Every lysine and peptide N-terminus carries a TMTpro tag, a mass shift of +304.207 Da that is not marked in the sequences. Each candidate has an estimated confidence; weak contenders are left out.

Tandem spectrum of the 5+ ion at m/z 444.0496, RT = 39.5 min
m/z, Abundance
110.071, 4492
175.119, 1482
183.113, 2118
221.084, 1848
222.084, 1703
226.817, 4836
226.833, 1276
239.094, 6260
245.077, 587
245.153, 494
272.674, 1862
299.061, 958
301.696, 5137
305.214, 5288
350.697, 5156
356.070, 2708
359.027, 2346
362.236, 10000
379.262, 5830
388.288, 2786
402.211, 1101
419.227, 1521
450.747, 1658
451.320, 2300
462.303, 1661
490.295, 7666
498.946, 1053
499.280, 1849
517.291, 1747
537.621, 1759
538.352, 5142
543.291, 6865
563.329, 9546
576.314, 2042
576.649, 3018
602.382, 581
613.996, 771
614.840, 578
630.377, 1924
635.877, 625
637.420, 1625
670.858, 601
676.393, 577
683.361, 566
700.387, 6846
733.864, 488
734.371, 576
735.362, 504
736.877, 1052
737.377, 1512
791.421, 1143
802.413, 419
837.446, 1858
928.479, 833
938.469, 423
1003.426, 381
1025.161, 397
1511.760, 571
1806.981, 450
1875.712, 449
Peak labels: y1 +R at 175.12, y5 at 563.33, y6 +H at 700.39, y6^2 at 350.70, y7 +H at 837.45, y7^2 at 419.23, y11^3 at 543.29, y12^3 +V at 576.31, b1 +G at 362.24, b2 +Q at 490.30, y6-NH3 at 683.36, a2 at 462.30, int(DE) at 245.08, int(ENK) at 676.39, int(DENK) at 791.42, imm(H) at 110.07, tag ion at 305.21, y12^3 M+1 at 576.65
Candidate: GQVDENKHHGALFR (prob. 99%)
Modifications: only the fixed ones
Formula: C85[13C]14H156N26[15N]4O27
Calculated monoisotopic mass: 2215.2107 Da
Cleavages seen: 7 of 13
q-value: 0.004
Neutral mass: 2215.212 Da
Order not shown by the fragments: D4-K7, G10-F13

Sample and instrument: Cleaved with trypsin. Instrument = Orbitrap Fusion Lumos.